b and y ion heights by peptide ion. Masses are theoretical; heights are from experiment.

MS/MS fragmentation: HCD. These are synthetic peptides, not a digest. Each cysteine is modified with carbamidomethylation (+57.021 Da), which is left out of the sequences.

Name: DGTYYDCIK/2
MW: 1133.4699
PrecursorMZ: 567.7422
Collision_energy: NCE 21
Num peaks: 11
147.11 19 y1
173.06 7 b2
274.10 53 b3
420.23 8 y3
431.19 17 y6++
437.17 10 b4
481.72 32 y7++
535.25 24 y4
698.32 100 y5
861.38 97 y6
962.43 7 y7

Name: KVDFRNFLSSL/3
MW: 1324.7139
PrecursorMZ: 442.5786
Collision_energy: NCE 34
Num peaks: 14
132.10 100 y1
219.13 50 y2
228.17 4 b2
306.17 3 y3
343.20 8 b3
380.71 12 b6++
454.24 31 b7++
510.78 15 b8++
554.30 10 b9++
597.82 5 b10++
646.37 1 b5
760.41 2 b6
907.48 3 b7
1020.56 1 b8

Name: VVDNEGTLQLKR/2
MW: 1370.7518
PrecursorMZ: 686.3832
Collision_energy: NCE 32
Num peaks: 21
175.12 28 y1
199.14 36 b2
303.21 12 y2
314.17 14 b3
408.26 5 y7++
416.30 16 y3
428.21 5 b4
472.78 6 y8++
529.80 27 y9++
544.36 22 y4
557.26 11 b5
587.31 49 y10++
636.85 29 y11++
657.44 20 y5
758.49 17 y6
815.51 92 y7
944.55 29 y8
956.47 2 b9
1058.60 30 y9
1173.62 100 y10
1272.69 5 y11

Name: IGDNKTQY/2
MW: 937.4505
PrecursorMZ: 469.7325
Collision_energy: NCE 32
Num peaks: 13
171.11 28 b2
182.08 42 y1
286.14 6 b3
310.14 7 y2
400.18 6 b4
411.19 8 y3
528.28 6 b5
539.28 17 y4
629.33 15 b6
653.33 25 y5
757.38 10 b7
768.35 20 y6
825.37 100 y7

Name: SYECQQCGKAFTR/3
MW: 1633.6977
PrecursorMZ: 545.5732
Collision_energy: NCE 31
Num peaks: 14
175.12 17 y1
251.10 36 b2
276.17 12 y2
340.20 10 y6++
420.21 15 y7++
423.24 15 y3
494.27 28 y4
548.27 18 y9++
628.29 81 y10++
679.39 26 y6
692.81 100 y11++
839.42 33 y7
967.48 21 y8
1095.54 11 y9

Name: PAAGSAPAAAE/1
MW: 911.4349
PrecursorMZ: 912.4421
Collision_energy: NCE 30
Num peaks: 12
148.06 5 y1
169.10 17 b2
240.13 33 b3
290.13 6 y3
297.16 11 b4
384.19 28 b5
455.22 35 b6
458.22 100 y5
529.26 17 y6
552.28 7 b7
623.31 13 b8
694.35 24 b9

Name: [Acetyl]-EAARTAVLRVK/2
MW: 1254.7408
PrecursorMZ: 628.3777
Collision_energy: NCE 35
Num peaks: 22
147.11 18 y1
243.10 59 b2
246.18 15 y2
286.15 2 b5++
314.13 12 b3
321.66 2 b6++
393.76 2 y7++
402.28 8 y3
470.24 18 b4
471.81 3 y8++
505.79 83 b9++
507.33 3 y9++
515.37 8 y4
542.85 100 y10++
555.32 14 b10++
571.28 4 b5
614.43 14 y5
642.32 13 b6
685.47 22 y6
741.39 29 b7
786.52 36 y7
854.47 15 b8

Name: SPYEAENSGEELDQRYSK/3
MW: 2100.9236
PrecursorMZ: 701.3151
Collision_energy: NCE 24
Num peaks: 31
147.11 2 y1
185.09 29 b2
234.14 3 y2
341.19 11 y5++
348.16 15 b3
397.21 1 y3
455.24 3 y7++
477.20 20 b4
519.76 4 y8++
548.24 8 b5
553.31 1 y4
612.80 5 y10++
656.31 6 y11++
677.28 5 b6
681.37 8 y5
713.33 20 y12++
777.86 37 y13++
791.32 2 b7
796.39 6 y6
813.37 100 y14++
877.90 70 y15++
909.48 3 y7
934.90 2 b16++
959.43 82 y16++
978.42 1 b17++
1007.95 2 y17++
1038.52 2 y8
1064.42 1 b10
1193.46 2 b11
1224.59 1 y10
1421.57 2 b13

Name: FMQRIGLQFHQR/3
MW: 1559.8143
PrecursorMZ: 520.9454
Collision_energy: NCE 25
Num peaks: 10
279.12 7 b2
294.16 7 y4++
440.24 14 y3
487.77 14 b8++
577.83 7 y9++
587.30 29 y4
641.86 100 y10++
707.38 50 y11++
715.36 7 y5
846.47 14 b7

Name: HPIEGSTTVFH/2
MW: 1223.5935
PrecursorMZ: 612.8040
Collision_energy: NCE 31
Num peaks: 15
156.08 100 y1
235.12 41 b2
303.15 50 y2
477.25 4 b4
503.26 8 y4
544.27 36 y10++
604.31 70 y5
722.35 13 b7
748.36 14 y7
823.39 11 b8
877.41 24 y8
922.46 17 b9
990.49 21 y9
1069.53 20 b10
1087.54 21 y10

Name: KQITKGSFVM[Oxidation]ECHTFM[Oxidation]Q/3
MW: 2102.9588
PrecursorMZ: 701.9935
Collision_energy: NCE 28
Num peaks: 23
147.08 100 y1
257.16 12 b2
294.11 71 y2
370.24 18 b3
441.18 14 y3
445.76 6 b8++
471.29 8 b4
495.29 9 b9++
542.23 5 y4
558.20 4 y8++
568.81 4 b10++
599.39 8 b5
713.35 4 b12++
781.88 15 b13++
832.40 22 b14++
839.32 8 y6
867.87 6 y14++
905.93 28 b15++
924.41 24 y15++
968.36 10 y7
979.45 45 b16++
988.44 17 y16++
1115.40 12 y8

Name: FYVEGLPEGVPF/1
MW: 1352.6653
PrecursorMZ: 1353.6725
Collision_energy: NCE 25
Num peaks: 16
263.14 13 y2
311.14 3 b2
410.21 3 b3
419.23 1 y4
539.25 3 b4
596.27 9 b5
645.32 100 y6
709.36 61 b6
758.41 4 y7
806.41 3 b7
815.43 1 y8
935.45 5 b8
944.47 5 y9
992.47 27 b9
1091.54 96 b10
1188.59 1 b11

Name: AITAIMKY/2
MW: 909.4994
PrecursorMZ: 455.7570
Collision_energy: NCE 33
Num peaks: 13
182.08 18 y1
185.13 63 b2
277.65 2 y4++
286.18 100 b3
310.18 94 y2
357.21 10 b4
363.70 1 y6++
441.22 53 y3
470.30 2 b5
554.30 29 y4
625.34 21 y5
726.39 50 y6
839.47 1 y7

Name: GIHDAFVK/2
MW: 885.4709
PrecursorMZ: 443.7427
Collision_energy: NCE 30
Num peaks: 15
147.11 57 y1
171.11 9 b2
246.18 10 y2
290.16 12 y5++
308.17 11 b3
358.69 100 y6++
393.25 2 y3
415.23 7 y7++
423.20 8 b4
464.29 11 y4
494.24 11 b5
579.31 28 y5
641.30 23 b6
716.37 33 y6
740.37 8 b7